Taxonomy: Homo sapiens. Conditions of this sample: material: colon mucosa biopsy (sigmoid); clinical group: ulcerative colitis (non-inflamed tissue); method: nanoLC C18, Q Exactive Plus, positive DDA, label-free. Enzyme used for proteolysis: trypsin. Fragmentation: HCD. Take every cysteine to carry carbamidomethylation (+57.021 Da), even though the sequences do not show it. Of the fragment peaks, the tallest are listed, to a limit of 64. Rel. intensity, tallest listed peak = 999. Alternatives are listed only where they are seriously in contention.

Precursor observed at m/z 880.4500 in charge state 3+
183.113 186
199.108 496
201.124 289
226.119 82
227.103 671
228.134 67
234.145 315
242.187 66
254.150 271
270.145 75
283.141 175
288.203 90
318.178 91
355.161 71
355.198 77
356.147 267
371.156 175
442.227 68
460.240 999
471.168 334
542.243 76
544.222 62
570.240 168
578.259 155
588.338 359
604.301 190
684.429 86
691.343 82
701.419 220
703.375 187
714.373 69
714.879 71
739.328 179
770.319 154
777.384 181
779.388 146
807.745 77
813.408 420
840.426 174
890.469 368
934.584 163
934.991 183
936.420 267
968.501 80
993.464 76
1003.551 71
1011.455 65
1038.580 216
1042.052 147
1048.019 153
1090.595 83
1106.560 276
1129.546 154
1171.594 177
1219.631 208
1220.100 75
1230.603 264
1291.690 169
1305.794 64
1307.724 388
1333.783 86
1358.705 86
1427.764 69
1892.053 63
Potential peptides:
1. SLPEEDVAEIQHAEEFLIKPESK picked at isotope +1 | fairly high
Mods: none; Calculated monoisotopic mass: 2637.3174 Da; Bond coverage: 9 of 22
Marked peaks:
183.113	b2-H2O
201.124	b2
234.145	y2
355.198	int KPE
356.147	int PEE
442.227	y4-H2O
460.240	y4
570.240	int PEEDV
588.338	y5
701.419	y6
714.373	y12++
714.879	y12++ isotope
813.408	y21+++
890.469	y15-H2O++
934.991	y16++
1042.052	y18++
1106.560	y19++
1427.764	y12